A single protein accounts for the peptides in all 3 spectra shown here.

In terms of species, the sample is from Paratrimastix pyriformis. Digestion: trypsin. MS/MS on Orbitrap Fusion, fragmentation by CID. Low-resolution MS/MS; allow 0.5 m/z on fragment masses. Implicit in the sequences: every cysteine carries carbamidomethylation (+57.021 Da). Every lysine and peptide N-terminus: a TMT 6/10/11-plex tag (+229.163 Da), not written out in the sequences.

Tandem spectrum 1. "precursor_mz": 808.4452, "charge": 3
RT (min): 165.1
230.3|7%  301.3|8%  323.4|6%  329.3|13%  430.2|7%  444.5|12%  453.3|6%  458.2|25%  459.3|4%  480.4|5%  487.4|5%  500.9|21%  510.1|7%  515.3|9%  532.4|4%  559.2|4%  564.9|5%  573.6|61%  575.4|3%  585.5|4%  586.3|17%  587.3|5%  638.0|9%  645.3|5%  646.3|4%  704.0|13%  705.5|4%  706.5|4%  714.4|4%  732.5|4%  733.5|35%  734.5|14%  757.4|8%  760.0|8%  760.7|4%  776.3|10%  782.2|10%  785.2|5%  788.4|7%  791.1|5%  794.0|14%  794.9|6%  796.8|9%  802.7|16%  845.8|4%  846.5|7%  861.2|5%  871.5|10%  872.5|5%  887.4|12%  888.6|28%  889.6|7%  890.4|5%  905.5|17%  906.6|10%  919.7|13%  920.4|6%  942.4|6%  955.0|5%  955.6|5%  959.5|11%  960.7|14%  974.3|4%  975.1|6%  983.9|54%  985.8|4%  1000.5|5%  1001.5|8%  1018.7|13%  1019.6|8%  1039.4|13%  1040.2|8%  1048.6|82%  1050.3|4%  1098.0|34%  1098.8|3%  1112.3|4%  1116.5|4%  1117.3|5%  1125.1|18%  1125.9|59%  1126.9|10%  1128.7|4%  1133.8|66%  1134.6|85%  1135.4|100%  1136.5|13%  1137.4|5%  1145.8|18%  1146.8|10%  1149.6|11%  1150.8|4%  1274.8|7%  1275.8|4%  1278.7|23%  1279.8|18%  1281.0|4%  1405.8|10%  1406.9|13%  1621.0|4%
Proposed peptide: VEGAFATIMEWANEIKR
Confidence in the match: 99%
Ion assignments: 301.3 -> a1, 323.4 -> y3²⁺, 329.3 -> b1, 458.2 -> b2, 459.3 -> b2 13C, 480.4 -> y6²⁺, 487.4 -> a3, 515.3 -> b3, 532.4 -> y2, 573.6 -> y7²⁺, 575.4 -> b9²⁺, 586.3 -> b4, 587.3 -> b4 13C, 638.0 -> y8²⁺, 705.5 -> a5, 733.5 -> b5, 734.5 -> b5 13C, 802.7 -> parent-H2O³⁺, 887.4 -> b7-H2O, 888.6 -> y5, 889.6 -> y5 13C, 905.5 -> b7, 906.6 -> b7 13C, 919.7 -> y13²⁺, 955.0 -> y14²⁺, 959.5 -> y6, 983.9 -> y15²⁺, 1018.7 -> b8, 1019.6 -> b8 13C, 1125.1 -> b16²⁺, 1128.7 -> y7-NH3, 1145.8 -> y7, 1146.8 -> y7 13C, 1149.6 -> b9, 1150.8 -> b9 13C, 1274.8 -> y8, 1275.8 -> y8 13C, 1278.7 -> b10, 1279.8 -> b10 13C, 1405.8 -> y9

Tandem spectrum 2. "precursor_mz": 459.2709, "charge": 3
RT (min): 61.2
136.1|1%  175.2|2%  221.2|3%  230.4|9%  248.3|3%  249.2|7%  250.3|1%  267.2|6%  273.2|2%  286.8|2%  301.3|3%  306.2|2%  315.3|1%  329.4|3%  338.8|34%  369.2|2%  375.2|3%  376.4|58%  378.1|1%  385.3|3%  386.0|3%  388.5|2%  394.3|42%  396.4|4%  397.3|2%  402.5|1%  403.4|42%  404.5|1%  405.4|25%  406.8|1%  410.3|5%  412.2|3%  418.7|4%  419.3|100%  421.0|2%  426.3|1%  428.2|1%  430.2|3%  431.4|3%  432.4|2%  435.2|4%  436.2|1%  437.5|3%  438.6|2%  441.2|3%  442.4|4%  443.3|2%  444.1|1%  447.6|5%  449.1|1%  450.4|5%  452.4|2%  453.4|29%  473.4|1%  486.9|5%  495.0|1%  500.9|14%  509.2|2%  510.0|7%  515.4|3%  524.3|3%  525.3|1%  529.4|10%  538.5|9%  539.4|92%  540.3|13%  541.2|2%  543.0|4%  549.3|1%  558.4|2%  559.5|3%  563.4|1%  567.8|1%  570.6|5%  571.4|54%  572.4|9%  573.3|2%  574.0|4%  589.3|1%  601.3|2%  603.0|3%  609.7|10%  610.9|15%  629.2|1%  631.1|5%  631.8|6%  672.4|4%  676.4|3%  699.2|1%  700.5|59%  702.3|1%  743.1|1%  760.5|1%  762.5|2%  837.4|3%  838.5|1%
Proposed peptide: VLEEHYK
Confidence in the match: 99%
Ion assignments: 301.3 -> a1, 329.4 -> b1, 338.8 -> y3²⁺, 376.4 -> y1, 394.3 -> y4-H2O²⁺, 403.4 -> y4²⁺, 419.3 -> b5²⁺, 442.4 -> b2, 453.4 -> parent-H2O³⁺, 500.9 -> b6²⁺, 524.3 -> y6²⁺, 539.4 -> y2, 540.3 -> y2 13C, 571.4 -> b3, 572.4 -> b3 13C, 676.4 -> y3, 700.5 -> b4, 837.4 -> b5, 838.5 -> b5 13C

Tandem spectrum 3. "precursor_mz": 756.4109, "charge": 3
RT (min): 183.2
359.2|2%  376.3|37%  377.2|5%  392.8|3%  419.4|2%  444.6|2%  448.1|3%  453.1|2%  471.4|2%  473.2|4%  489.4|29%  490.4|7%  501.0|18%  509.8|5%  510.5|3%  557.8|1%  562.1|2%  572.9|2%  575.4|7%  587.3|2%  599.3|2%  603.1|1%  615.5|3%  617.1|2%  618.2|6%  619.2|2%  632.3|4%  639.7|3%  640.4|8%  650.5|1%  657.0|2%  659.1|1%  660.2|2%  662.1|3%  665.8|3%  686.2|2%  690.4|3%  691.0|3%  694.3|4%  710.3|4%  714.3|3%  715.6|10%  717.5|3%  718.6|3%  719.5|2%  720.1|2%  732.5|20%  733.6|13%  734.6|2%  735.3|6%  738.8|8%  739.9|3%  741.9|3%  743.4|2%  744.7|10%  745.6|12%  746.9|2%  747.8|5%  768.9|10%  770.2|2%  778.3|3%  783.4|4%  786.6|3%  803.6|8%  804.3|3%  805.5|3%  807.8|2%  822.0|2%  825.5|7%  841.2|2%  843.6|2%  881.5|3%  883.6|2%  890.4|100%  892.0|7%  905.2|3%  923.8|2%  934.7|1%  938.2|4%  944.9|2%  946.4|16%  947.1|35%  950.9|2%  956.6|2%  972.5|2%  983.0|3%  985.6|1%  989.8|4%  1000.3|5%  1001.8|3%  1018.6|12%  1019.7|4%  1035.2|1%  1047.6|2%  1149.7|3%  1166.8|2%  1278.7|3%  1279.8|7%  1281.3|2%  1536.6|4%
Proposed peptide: VEGAFATIMEWANEIK
Confidence in the match: 99%
Ion assignments: 376.3 -> y1, 377.2 -> y1 13C, 489.4 -> y2, 490.4 -> y2 13C, 501.0 -> b8-H2O²⁺, 509.8 -> b8²⁺, 575.4 -> b9²⁺, 715.6 -> b5-H2O or y4-NH3, 732.5 -> y4, 768.9 -> b12²⁺, 803.6 -> y5, 825.5 -> b13²⁺, 890.4 -> b14²⁺, 946.4 -> b15²⁺, 1018.6 -> b8, 1019.7 -> b8 13C, 1149.7 -> b9, 1278.7 -> b10

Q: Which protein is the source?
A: Pyruvate, phosphate dikinase (PPDK, A0SNX6).

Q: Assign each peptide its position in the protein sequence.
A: VLEEHYK (305-311), VEGAFATIMEWANEIK (512-527), VEGAFATIMEWANEIKR (512-528).

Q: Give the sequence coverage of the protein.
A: Coverage: 24 of 878 residues, 3%.